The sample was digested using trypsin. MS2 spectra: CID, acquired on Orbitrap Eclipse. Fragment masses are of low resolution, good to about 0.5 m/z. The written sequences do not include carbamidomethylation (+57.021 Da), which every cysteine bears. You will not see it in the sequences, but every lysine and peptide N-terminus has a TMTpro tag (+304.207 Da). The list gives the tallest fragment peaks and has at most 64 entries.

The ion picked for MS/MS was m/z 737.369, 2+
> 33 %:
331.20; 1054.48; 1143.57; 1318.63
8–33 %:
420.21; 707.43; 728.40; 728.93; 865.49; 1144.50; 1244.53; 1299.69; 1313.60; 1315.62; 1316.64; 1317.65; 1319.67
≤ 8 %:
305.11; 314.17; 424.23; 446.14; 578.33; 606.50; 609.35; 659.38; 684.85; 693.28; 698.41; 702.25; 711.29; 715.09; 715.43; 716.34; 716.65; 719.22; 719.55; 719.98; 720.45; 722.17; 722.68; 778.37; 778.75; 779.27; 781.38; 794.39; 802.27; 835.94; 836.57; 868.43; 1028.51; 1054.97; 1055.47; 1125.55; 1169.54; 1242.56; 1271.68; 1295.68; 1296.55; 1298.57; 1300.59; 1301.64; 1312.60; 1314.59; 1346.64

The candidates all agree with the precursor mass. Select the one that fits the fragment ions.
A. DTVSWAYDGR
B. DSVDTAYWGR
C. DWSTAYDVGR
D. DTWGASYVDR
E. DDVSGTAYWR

C fits best. The matched b and y ions number 5 for A, 6 for B, 16 for C, 4 for D and 4 for E.

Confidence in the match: 99%
Fragment matches: 331.20 -> y3 | 446.14 -> y4 | 609.35 -> y5 | 781.38 -> y7 | 868.43 -> y8 | 1054.48 -> y9 | 420.21 -> b1 | 693.28 -> b3 | 794.39 -> b4 | 865.49 -> b5 | 1028.51 -> b6 | 1143.57 -> b7 | 1242.56 -> b8 | 1299.69 -> b9 | 314.17 -> y3-17 | 1125.55 -> b7-18 | 578.33 -> a2 | 1271.68 -> a9 | 728.40 -> precursor-18^2+ | 1144.50 -> b7 iso1 | 1300.59 -> b9 iso1